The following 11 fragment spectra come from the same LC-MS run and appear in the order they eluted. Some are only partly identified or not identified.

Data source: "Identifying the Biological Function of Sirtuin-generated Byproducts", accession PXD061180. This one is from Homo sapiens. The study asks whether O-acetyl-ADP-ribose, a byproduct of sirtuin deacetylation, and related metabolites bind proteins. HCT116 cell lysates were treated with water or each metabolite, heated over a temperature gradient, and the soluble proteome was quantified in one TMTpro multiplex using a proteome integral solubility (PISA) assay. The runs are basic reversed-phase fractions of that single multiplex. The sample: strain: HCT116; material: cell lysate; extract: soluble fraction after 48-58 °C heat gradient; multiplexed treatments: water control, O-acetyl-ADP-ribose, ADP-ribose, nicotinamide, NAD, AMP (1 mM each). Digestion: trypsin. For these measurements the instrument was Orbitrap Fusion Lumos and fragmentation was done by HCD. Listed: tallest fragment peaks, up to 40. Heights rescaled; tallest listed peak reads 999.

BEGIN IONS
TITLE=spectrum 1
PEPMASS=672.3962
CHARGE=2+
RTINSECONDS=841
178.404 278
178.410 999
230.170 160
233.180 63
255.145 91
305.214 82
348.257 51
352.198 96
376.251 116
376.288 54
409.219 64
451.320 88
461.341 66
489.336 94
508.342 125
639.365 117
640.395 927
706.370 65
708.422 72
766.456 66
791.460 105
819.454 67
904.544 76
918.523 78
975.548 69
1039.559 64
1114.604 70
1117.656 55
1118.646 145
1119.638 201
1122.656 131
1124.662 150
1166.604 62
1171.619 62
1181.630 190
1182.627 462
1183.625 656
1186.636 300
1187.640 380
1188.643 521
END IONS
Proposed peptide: [TMTpro]-AIM[Oxidation]AEGK[TMTpro]
P(correct): 80%
Runners-up: none of these, probability 20%
Precursor neutral mass: 1342.778 Da
Ions assigned: whole tag = 305.21; a_1 = 348.26; b_1 = 376.25; y_1 = 451.32; a_2 = 461.34; b_2 = 489.34; y_2 = 508.34; precursor-CH4SO 2+ = 640.40; y_4 = 708.42; y_5-CH4SO = 791.46; y_6-CH4SO = 904.54

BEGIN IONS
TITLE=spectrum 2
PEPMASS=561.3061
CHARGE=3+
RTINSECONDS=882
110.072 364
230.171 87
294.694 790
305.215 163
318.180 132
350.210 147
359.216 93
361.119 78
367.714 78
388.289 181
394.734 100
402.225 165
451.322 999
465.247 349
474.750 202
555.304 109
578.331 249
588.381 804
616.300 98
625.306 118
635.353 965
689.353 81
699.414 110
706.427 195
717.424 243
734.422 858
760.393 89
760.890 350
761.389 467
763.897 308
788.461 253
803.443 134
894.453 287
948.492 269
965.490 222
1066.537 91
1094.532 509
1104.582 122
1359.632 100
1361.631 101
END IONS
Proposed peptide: [TMTpro]-C[Carbamidomethyl]LGVC[Carbamidomethyl]AEHK[TMTpro]
P(correct): 99%
Runners-up: nothing close
Elemental formula: C59[13C]14H122N16[15N]4O20S2 | Mass error: +1.7 ppm | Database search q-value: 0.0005 | Precursor neutral mass: 1680.896 Da | Order not shown by the fragments: none
Ions assigned: imm(H) = 110.07; y_2 2+ = 294.69; whole tag = 305.22; y_3-H2O 2+ = 350.21; y_3 2+ = 359.22; internal-C[Carbamidomethyl]AE = 361.12; y_4 2+ = 394.73; y_1 = 451.32; b_1 = 465.25; y_5 2+ = 474.75; precursor-H2O 3+ = 555.30; b_2 = 578.33; y_2 = 588.38; b_8 2+ = 616.30; b_3 = 635.35; y_3-H2O = 699.41; a_4 = 706.43; y_3 = 717.42; b_4 = 734.42; y_4 = 788.46; b_5 = 894.45; y_5 = 948.49; b_6 = 965.49; a_7 = 1066.54; b_7 = 1094.53; y_7 = 1104.58

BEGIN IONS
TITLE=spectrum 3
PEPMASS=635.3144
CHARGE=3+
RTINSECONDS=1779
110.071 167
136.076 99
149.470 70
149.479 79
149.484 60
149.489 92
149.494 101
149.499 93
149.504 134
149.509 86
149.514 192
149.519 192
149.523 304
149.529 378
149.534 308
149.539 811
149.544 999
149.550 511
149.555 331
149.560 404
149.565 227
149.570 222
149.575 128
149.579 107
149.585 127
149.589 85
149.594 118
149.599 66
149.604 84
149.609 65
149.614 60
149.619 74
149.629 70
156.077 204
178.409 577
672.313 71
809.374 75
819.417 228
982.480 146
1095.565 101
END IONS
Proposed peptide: [TMTpro]-NVADDYIHTAAC[Carbamidomethyl]LH
P(correct): 75%
Runners-up: none of these, probability 25%
Precursor neutral mass: 1902.921 Da
Ions assigned: imm(H) = 110.07; imm(Y) = 136.08; y_1 = 156.08; y_6 = 672.31; y_7 = 809.37; b_5 = 819.42; b_6 = 982.48; b_7 = 1095.57

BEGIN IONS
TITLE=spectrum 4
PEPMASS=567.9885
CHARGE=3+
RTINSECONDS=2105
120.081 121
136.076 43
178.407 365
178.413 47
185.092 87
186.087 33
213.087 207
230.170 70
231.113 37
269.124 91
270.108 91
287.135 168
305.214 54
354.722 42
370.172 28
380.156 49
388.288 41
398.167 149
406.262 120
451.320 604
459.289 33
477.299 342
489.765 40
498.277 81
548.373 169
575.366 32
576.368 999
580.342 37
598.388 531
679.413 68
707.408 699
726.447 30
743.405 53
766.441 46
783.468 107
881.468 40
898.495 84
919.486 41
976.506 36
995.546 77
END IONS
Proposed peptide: [TMTpro]-TAVMPDGQFK[TMTpro]
P(correct): 99%
Runners-up: nothing close
Elemental formula: C64[13C]14H126N14[15N]4O21S | Mass error: +1.2 ppm | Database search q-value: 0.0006 | Precursor neutral mass: 1700.944 Da | Order not shown by the fragments: none
Ions assigned: imm(F) = 120.08; internal-PD-CO = 185.09; internal-GQ = 186.09; internal-PD = 213.09; internal-PDG = 270.11; whole tag = 305.21; internal-PDGQ = 398.17; b_1 = 406.26; y_1 = 451.32; b_2-H2O = 459.29; b_2 = 477.30; y_6-NH3 2+ = 489.77; y_6 2+ = 498.28; a_3 = 548.37; b_3 = 576.37; y_2 = 598.39; a_4 = 679.41; b_4 = 707.41; y_3 = 726.45; y_4-NH3 = 766.44; y_4 = 783.47; y_5-NH3 = 881.47; y_5 = 898.50; b_6 = 919.49; b_7 = 976.51; y_6 = 995.55

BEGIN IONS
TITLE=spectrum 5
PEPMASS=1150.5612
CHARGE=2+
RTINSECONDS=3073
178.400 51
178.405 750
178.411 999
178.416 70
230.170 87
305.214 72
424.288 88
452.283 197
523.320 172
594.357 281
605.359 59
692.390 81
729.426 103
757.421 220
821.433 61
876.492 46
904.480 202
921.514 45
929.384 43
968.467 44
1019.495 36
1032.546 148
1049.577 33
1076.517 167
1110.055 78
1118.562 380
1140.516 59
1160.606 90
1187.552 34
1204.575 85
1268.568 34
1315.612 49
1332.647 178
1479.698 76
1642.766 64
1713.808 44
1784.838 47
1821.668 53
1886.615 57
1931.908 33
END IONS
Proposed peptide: [TMTpro]-FAAYFQQGDM[Oxidation]ESN[Ammonia-loss]GK[TMTpro]
P(correct): 75%
Runners-up: none of these, probability 25%
Precursor neutral mass: 2299.108 Da
Ions assigned: whole tag = 305.21; a_1 = 424.29; b_1 = 452.28; b_2 = 523.32; b_3 = 594.36; y_3 = 605.36; y_4 = 692.39; a_4 = 729.43; b_4 = 757.42; y_5 = 821.43; a_5 = 876.49; b_5 = 904.48; y_6 = 968.47; y_7-CH4SO = 1019.50; b_6 = 1032.55; y_8-CH4SO = 1076.52; precursor-CH4SO 2+ = 1118.56; y_8 = 1140.52; b_7 = 1160.61; y_9-CH4SO = 1204.58; y_9 = 1268.57; b_9 = 1332.65; b_10 = 1479.70; y_12-CH4SO = 1642.77; y_13-CH4SO = 1713.81; y_14-CH4SO = 1784.84

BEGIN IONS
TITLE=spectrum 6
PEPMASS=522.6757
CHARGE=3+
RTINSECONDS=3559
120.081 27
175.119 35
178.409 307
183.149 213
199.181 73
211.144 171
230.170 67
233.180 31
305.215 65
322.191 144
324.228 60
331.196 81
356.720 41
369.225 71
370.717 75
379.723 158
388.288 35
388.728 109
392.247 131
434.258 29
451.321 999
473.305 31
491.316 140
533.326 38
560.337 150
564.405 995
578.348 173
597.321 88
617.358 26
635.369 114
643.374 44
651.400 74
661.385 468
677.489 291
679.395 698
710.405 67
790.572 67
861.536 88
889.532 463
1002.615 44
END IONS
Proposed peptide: [TMTpro]-SVSTPLIIK[TMTpro]
P(correct): 99%
Runners-up: nothing close
Elemental formula: C60[13C]14H130N12[15N]4O19 | Mass error: +0.2 ppm | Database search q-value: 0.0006 | Precursor neutral mass: 1565.005 Da | Order not shown by the fragments: none
Ions assigned: internal-PL-CO = 183.15; internal-PL = 211.14; whole tag = 305.22; internal-PLI = 324.23; b_1 = 392.25; y_1 = 451.32; b_2-H2O = 473.31; b_2 = 491.32; b_3-H2O = 560.34; y_2 = 564.41; b_3 = 578.35; a_4 = 651.40; b_4-H2O = 661.39; y_3 = 677.49; b_4 = 679.40; y_4 = 790.57; a_6 = 861.54; b_6 = 889.53; b_7 = 1002.62

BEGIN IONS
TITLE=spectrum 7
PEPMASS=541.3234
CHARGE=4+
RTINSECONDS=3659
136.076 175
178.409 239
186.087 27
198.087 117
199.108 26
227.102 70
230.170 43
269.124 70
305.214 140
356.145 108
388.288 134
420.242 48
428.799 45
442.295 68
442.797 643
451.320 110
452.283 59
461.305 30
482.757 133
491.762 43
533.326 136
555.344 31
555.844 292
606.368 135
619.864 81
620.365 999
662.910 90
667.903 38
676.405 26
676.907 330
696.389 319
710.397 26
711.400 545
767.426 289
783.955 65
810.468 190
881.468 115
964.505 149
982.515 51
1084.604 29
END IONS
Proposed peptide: [TMTpro]-FK[TMTpro]PEELVD[Dehydrated]YK[TMTpro]
P(correct): 80%
Runners-up: none of these, probability 20%
Precursor neutral mass: 2161.264 Da
Ions assigned: imm(Y) = 136.08; internal-PE-CO = 199.11; internal-PE = 227.10; whole tag = 305.21; internal-PEE = 356.15; b_2 2+ = 442.80; y_1 = 451.32; b_1 = 452.28; b_4 2+ = 555.84; b_5 2+ = 620.37; b_6-H2O 2+ = 667.90; b_6 2+ = 676.91; y_3 = 711.40; y_4 = 810.47

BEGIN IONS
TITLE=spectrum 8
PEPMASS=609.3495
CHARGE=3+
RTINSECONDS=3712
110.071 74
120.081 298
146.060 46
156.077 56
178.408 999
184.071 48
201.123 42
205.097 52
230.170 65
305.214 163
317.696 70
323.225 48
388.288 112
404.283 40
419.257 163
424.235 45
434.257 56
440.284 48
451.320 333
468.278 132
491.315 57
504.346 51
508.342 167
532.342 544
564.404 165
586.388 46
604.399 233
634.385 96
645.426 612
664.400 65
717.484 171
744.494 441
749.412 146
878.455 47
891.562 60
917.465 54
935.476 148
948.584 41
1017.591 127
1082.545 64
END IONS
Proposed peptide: [TMTpro]-NILVFGEDGS[Dehydrated]GK[TMTpro]
P(correct): 75%
Runners-up: [TMTpro]-NILVFGED[Dehydrated]GSGK[TMTpro], probability 10%
These differ only in where the modification sits.
Precursor neutral mass: 1825.027 Da
Ions assigned (first sequence): imm(F) = 120.08; internal-GS[Dehydrated]G = 184.07; internal-FG = 205.10; whole tag = 305.21; y_4 2+ = 317.70; b_1 = 419.26; y_1 = 451.32; y_2-NH3 = 491.32; a_2 = 504.35; y_2 = 508.34; b_2 = 532.34; y_4 = 634.39; b_3 = 645.43; b_4 = 744.49; y_5 = 749.41; y_6 = 878.46; b_5 = 891.56; y_7-H2O = 917.47; y_7 = 935.48; b_6 = 948.58; y_8 = 1082.55

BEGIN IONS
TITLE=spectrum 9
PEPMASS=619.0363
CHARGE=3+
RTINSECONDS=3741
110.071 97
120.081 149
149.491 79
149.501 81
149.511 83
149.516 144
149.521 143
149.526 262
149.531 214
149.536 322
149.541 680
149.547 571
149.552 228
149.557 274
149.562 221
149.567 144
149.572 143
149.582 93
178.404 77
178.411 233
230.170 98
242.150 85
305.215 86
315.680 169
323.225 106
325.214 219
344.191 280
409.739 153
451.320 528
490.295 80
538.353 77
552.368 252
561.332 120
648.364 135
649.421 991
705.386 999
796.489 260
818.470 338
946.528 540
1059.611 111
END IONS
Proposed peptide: [TMTpro]-AGGASGLQIFPTK[TMTpro]
P(correct): 99%
Runners-up: nothing close
Elemental formula: C72[13C]14H141N17[15N]4O23 | Mass error: +0.6 ppm | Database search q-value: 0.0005 | Precursor neutral mass: 1854.087 Da | Order not shown by the fragments: A1-G3
Ions assigned: imm(F) = 120.08; internal-LQ = 242.15; whole tag = 305.22; y_3 2+ = 325.21; y_1 = 451.32; b_3 = 490.30; y_2 = 552.37; b_4 = 561.33; b_5 = 648.36; y_3 = 649.42; b_6 = 705.39; y_4 = 796.49; b_7 = 818.47; b_8 = 946.53; b_9 = 1059.61

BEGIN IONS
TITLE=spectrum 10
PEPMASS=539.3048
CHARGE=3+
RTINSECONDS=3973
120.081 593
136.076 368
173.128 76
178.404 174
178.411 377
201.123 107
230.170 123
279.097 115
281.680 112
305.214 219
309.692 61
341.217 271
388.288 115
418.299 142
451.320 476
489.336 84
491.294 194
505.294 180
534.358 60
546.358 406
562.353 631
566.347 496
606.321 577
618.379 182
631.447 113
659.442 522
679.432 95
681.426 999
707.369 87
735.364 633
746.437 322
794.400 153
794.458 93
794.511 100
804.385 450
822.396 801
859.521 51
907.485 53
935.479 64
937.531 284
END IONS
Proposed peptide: [TMTpro]-WDESIFT[Dehydrated]K[TMTpro]
P(correct): 90%
Runners-up: nothing close
Elemental formula: C64[13C]14H116N12[15N]4O20 | Mass error: +1.4 ppm | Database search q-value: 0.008 | Precursor neutral mass: 1614.893 Da | Order not shown by the fragments: none
Ions assigned: imm(F) = 120.08; internal-SI-CO = 173.13; internal-SI = 201.12; whole tag = 305.21; y_3 2+ = 341.22; y_1 = 451.32; b_1 = 491.29; y_2 = 534.36; b_2 = 606.32; y_3 = 681.43; a_3 = 707.37; b_3 = 735.36; a_4 = 794.40; y_4 = 794.51; b_4-H2O = 804.39; b_4 = 822.40; a_5 = 907.49; b_5 = 935.48

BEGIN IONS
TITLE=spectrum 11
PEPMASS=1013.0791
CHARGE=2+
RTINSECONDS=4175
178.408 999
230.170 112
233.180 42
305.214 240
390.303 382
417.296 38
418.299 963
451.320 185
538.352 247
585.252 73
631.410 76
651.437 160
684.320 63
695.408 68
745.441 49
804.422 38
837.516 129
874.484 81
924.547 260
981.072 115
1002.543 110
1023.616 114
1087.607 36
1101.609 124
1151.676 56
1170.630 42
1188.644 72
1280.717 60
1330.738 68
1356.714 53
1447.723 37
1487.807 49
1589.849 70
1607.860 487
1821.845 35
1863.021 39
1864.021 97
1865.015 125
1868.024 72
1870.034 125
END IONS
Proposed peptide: [TMTpro]-IPTEEQVSWLSK[TMTpro]
P(correct): 99%
Runners-up: nothing close
Elemental formula: C80[13C]14H151N17[15N]4O27 | Mass error: -0.1 ppm | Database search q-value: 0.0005 | Precursor neutral mass: 2024.144 Da | Order not shown by the fragments: P2-E4
Ions assigned: whole tag = 305.21; a_1 = 390.30; b_1 = 418.30; y_1 = 451.32; y_2 = 538.35; internal-PTEEQ = 585.25; y_3 = 651.44; internal-PTEEQV = 684.32; b_4 = 745.44; y_4 = 837.52; b_5 = 874.48; y_5 = 924.55; b_6 = 1002.54; y_6 = 1023.62; b_7 = 1101.61; y_7 = 1151.68; b_8-H2O = 1170.63; b_8 = 1188.64; y_8 = 1280.72; b_9-H2O = 1356.71; b_10 = 1487.81; y_11-H2O = 1589.85; y_11 = 1607.86